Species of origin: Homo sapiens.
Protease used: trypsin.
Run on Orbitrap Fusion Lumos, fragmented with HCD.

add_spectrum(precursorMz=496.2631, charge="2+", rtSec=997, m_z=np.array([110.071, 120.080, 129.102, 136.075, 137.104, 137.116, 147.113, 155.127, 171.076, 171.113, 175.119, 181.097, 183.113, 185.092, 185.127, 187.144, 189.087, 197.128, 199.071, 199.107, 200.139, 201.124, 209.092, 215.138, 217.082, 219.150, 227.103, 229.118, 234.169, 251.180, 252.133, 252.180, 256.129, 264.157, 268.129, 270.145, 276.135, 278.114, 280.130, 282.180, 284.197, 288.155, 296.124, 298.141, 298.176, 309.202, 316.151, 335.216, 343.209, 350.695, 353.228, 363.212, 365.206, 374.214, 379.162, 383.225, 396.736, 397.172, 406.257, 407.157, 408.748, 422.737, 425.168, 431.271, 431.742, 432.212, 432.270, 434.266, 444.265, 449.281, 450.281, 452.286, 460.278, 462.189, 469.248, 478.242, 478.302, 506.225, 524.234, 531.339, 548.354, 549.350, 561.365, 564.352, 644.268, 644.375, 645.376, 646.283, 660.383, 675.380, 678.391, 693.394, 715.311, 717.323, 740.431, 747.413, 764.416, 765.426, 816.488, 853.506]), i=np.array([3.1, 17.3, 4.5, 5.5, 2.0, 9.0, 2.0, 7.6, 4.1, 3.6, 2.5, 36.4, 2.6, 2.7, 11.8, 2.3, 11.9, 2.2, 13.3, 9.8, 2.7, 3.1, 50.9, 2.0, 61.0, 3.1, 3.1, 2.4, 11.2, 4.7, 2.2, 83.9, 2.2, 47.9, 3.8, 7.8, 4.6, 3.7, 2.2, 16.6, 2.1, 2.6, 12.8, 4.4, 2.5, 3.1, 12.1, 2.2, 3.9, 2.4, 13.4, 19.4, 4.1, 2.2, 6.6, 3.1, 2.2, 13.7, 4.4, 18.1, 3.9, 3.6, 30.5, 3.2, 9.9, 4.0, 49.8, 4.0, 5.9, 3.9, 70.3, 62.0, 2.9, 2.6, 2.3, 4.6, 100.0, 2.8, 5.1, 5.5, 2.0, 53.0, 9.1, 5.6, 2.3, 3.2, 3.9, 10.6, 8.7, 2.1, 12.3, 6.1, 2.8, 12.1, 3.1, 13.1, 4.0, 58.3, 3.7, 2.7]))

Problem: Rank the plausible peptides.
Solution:
1. EPSEVPTPK[Label:13C(6)15N(2)]	99%

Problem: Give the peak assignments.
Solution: y1-H2O 137.116, y1 155.127, internal-PS 185.092, internal-SE-CO 189.087, internal-VP 197.128, internal-SE-H2O 199.071, a2 199.107, internal-EV-CO 201.124, b2-H2O 209.092, internal-SE 217.082, b2 227.103, internal-EV 229.118, y2-H2O 234.169, y2 252.180, b3-H2O 296.124, internal-SEV-H2O 298.141, internal-VPT 298.176, internal-SEV 316.151, y3-H2O 335.216, y3 353.228, y7-H2O++ 374.214, y8-H2O++ 422.737, b4-H2O 425.168, y8++ 431.742, y4-H2O 432.270, y4 450.281, b5-H2O 524.234, y5-H2O 531.339, y5 549.350, y6-H2O 660.383, y6 678.391, y7-H2O 747.413, y7 765.426

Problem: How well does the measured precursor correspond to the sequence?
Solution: The theoretical m/z is 496.2629, which gives an error of +0.3 ppm.